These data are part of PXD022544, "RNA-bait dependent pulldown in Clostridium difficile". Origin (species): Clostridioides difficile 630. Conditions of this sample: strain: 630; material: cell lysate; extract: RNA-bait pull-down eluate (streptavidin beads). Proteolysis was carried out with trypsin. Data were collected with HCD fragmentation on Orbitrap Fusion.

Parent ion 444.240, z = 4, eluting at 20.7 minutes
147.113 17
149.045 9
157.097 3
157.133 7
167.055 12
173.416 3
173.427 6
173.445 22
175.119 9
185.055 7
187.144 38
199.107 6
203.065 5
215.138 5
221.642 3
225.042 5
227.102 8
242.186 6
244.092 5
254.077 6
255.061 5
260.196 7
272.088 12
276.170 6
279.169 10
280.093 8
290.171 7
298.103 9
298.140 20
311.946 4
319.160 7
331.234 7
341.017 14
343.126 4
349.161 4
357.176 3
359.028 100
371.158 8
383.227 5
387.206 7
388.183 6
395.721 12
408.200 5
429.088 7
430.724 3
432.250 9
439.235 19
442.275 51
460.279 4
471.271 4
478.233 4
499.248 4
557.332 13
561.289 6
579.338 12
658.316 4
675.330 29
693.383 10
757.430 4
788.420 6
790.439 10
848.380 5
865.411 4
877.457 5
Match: IKSDFKPTGDQPEAIK, probability 0.90
Theoretical neutral mass: 1772.9309 Da
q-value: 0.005
Protein's organism: Clostridioides difficile
Observed mass: 1772.931 Da
Order taken from the database: I1-K2, S3-Q11
Peak annotations:
147.113	y1
242.186	b2
260.196	y2
279.169	y5++
331.234	y3
460.279	y4
557.332	y5